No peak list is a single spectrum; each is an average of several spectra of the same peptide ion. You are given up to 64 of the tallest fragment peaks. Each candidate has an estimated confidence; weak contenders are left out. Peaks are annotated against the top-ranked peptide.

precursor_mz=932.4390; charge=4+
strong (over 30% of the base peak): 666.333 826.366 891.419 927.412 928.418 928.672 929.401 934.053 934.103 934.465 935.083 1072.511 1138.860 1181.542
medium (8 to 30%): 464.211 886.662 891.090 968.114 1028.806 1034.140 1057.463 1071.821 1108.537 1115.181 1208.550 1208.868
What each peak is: 464.211 y7++, 666.333 y5, 826.366 y6, 891.090 b24+++, 891.419 b24+++ M+1, 927.412 y7, 934.103 b25+++, 1034.140 y26+++, 1071.821 y27+++
Rank 1: NAQAELDQSNEPGLFHHLLVNDDLETC[Carbamidomethyl]YENLK (0.60)

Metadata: Source organism: Zea mays. Spectra were acquired by CID fragmentation.